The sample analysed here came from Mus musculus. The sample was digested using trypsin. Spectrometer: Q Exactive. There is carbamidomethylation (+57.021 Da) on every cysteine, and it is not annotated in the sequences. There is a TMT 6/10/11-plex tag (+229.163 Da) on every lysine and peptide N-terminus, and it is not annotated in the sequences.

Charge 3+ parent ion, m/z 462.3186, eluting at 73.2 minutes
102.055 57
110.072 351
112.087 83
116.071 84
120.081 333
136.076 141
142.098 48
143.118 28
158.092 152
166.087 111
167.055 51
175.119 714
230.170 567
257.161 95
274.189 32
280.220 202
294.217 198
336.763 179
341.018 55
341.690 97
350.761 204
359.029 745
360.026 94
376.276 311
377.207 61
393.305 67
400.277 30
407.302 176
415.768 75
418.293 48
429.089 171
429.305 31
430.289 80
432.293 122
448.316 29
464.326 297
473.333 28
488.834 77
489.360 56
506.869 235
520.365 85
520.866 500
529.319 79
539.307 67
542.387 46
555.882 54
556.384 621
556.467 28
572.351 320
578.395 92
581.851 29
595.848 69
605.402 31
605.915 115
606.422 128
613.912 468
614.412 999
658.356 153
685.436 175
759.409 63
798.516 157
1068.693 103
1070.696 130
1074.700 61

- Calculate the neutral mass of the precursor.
  Taking the proton mass 1.00728 off the m/z and then multiplying by 3 gives 1383.934 Da.

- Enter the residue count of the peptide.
  It contains 9 residues.

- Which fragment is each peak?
  175.119 = y1 +R; 274.189 = y2 +V; 572.351 = y6; 685.436 = y7 +L; 798.516 = y8 +L; 294.217 = b1²⁺ +K; 350.761 = b2²⁺ +L; 407.302 = b3²⁺ +L; 464.326 = b5²⁺ +GG; 520.866 = b6²⁺ +L; 556.384 = b7²⁺ +A; 605.915 = b8²⁺ +V; 158.092 = y1-NH3; 257.161 = y2-NH3; 112.087 = Imm-R-NH3; 230.170 = tag ion; 606.422 = b8²⁺+i

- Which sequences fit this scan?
  KLLGGLAVR - 99%

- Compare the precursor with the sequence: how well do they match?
  The m/z should be 462.3183 in theory, so the error is +0.6 ppm.

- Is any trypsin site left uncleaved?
  1, namely after K1.

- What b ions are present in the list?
  b1, b2, b3, b5, b6, b7 and b8.